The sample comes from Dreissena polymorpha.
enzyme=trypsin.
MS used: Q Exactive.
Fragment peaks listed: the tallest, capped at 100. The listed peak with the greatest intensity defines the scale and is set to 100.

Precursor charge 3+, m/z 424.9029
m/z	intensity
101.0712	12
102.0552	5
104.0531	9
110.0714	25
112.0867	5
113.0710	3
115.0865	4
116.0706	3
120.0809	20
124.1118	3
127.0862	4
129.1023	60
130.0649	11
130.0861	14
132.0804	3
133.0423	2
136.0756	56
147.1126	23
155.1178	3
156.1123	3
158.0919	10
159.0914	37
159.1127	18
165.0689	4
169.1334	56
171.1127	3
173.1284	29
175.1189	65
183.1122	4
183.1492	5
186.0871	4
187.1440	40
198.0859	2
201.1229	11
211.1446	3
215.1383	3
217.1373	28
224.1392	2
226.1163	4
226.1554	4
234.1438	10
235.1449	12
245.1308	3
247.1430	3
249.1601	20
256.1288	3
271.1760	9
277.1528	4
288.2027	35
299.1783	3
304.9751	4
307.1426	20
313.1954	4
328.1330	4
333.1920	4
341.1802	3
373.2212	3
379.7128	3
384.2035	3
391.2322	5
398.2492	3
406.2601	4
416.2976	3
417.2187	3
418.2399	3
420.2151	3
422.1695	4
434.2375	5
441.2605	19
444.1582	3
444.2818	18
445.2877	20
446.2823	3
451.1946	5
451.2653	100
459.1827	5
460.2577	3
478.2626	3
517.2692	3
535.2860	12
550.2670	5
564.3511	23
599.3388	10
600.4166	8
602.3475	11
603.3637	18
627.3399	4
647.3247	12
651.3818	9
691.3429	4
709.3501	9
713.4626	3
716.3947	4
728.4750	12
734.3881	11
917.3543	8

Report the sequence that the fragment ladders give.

For precursor m/z 424.9029 and charge 3+: neutral mass 1271.687 Da.

y ladder as read from the C-terminus, with water plus a proton (19.018) as the base:
y1 175.1189: +156.1011 = R
y2 288.2027: +113.0838 = L/I
y3 451.2653: +163.0626 = Y
y4 564.3511: +113.0858 = L/I
y5 651.3818: +87.0307 = S
Last y ion to whole peptide (MH+): 621.31 = a gap (residues unknown)

Start at 1.007 (a proton) and follow the b series from the N-terminus:
b? 391.2322: +390.2249 = a gap (residues unknown)
b? 478.2626: +87.0304 = S
b? 535.2860: +57.0234 = G
b? 709.3501: +174.0641 = possibly S + S

Between the cleavages of b 535.2860 and y 651.3818, by the precursor mass: 87.03 = S

These singly charged ions give only part of the sequence: <gap 390.2249>SGSSLYLR. L stands for leucine or isoleucine, which have the same mass.

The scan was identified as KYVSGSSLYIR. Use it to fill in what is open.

- KYV: calculated 390.227, observed 390.2249
The peptide's calculated mass is 1271.687 Da.

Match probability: 99%
Interpreted peaks:
m/z 451.2653: y3
m/z 175.1189: y1
m/z 136.0756: imm Y
m/z 288.2027: y2
m/z 564.3511: y4
m/z 535.2860: b5
m/z 158.0919: y1-17
m/z 271.1760: y2-17
m/z 709.3501: b7
m/z 651.3818: y5
m/z 434.2375: y3-17
m/z 391.2322: b3
m/z 112.0867: imm R-17
m/z 691.3429: b7-18
m/z 373.2212: b3-18
m/z 460.2577: b4-18
m/z 478.2626: b4